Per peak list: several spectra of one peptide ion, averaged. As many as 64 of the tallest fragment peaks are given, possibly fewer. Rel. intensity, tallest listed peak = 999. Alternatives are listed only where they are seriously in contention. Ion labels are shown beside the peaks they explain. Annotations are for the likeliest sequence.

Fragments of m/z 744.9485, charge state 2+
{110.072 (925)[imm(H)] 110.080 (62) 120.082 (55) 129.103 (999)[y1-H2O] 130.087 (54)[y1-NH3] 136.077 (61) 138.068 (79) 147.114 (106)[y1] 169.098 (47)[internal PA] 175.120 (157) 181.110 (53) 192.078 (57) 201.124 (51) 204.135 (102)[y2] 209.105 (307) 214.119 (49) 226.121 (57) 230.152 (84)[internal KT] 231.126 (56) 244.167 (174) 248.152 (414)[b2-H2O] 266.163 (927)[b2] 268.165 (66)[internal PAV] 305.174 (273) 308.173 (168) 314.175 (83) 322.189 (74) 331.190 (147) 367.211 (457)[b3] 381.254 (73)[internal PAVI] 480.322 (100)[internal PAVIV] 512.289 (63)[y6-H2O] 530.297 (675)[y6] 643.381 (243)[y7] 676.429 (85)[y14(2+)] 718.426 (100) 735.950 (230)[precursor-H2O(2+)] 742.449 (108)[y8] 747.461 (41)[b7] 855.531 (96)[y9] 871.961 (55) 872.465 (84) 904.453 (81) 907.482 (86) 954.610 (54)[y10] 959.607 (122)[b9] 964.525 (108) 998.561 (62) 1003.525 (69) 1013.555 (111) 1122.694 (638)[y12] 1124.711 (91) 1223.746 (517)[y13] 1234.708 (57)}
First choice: HKTPAVIVLPTGAGK
ID confidence: 0.99
Modified residues: none
Theoretical neutral mass: 1487.8824 Da
Cleavages seen: 10 of 14
Source protein: Putative DNA repair helicase RadD (radD, P33919)
Location: 23-37
Organism: Escherichia coli

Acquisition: The material is from Escherichia coli. Fragmentation method: HCD.